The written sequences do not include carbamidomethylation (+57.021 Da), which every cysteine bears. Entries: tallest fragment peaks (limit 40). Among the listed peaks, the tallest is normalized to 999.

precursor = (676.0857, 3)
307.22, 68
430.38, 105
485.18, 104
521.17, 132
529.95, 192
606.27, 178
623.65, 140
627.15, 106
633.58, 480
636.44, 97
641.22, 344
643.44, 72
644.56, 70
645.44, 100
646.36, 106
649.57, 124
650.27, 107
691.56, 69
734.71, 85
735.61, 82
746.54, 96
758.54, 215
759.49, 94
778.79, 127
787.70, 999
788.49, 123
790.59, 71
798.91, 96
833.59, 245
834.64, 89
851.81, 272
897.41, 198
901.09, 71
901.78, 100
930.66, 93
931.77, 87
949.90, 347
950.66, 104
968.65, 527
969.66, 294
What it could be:
  KPVKPPVSPKPILSQPVSK: confident, 99%
Molecular formula: C95H164N24O24
Calculated monoisotopic mass: 2025.2350 Da
Error: +0.1 ppm
Bonds covered: 12 of 18
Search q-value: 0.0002
Protein: Caskin-1 (Caskin1, Q6P9K8)
Residues: 1222-1240
Order not shown by the fragments: P5-V7, P11-I12, S14-Q15, P16-V17, S18-K19
Fragment matches:
| m/z | ion |
|---|---|
| 430.38 | y4 |
| 645.44 | y6 |
| 758.54 | y7 |
| 968.65 | y9 |
| 485.18 | y9(2+) |
| 641.22 | y12(2+) |
| 787.70 | y15(2+) |
| 851.81 | y16(2+) |
| 901.09 | y17(2+) |
| 949.90 | y18(2+) |
| 633.58 | y18(3+) |
| 746.54 | b7 |
| 833.59 | b8 |
| 930.66 | b9 |
| 529.95 | b10(2+) |
| 691.56 | b13(2+) |
| 897.41 | b17(2+) |
| 307.22 | b3-18 |
| 759.49 | y7 isotope |
| 834.64 | b8 isotope |
| 969.66 | y9 isotope |

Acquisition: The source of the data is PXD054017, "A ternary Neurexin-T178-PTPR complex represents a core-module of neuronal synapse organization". Species listed for the study: Mus musculus and Rattus norvegicus. Brain or neuron membrane fractions solubilized in CL-91, affinity-purified, run briefly on SDS-PAGE, lanes cut in two sections, in-gel trypsin digest; nanoLC C18, acetic acid/acetonitrile gradient, Orbitrap Elite (CID top10) or Q Exactive HF-X (HCD top25), positive mode. Recorded for this sample: material: brain membrane fraction; treatment: affinity purification with anti-RTN4R; method: Orbitrap Elite, CID top10. The sample was digested using trypsin. Fragments were measured at unit resolution, so match them within 0.5 m/z.